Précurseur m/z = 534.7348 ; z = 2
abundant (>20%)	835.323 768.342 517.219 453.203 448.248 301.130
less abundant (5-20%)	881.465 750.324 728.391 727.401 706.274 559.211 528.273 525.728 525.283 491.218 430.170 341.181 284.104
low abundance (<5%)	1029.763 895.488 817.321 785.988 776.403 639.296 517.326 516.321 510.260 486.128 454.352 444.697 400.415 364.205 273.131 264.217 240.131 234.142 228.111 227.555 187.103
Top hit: YHEEFEKS
How sure: almost certain
Modifications: none
Formula: C48H65N11O17
Calculated monoisotopic mass: 1067.4560 Da
Mass error: -0.9 ppm
Matched intensity: 46%
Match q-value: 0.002
Observed mass: 1067.455 Da
Order taken from the database: K7-S8
Peak annotations: 234.142 = y2, 273.131 = a2, 301.130 = b2, 430.170 = b3, 444.697 = y7-NH3²⁺, 453.203 = y7²⁺, 510.260 = y4, 525.728 = parent-H2O²⁺, 559.211 = b4, 639.296 = y5, 706.274 = b5, 750.324 = y6-H2O, 768.342 = y6, 817.321 = b6-H2O, 835.323 = b6

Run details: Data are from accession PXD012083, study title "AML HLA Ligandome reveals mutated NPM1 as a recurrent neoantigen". The sample under study is from Homo sapiens. Conditions of this sample: material: peripheral blood mononuclear cells; clinical group: acute myeloid leukemia; extract: HLA-bound peptides (immunoprecipitation). Peptides analyzed as is, no protease digest. These are CID spectra.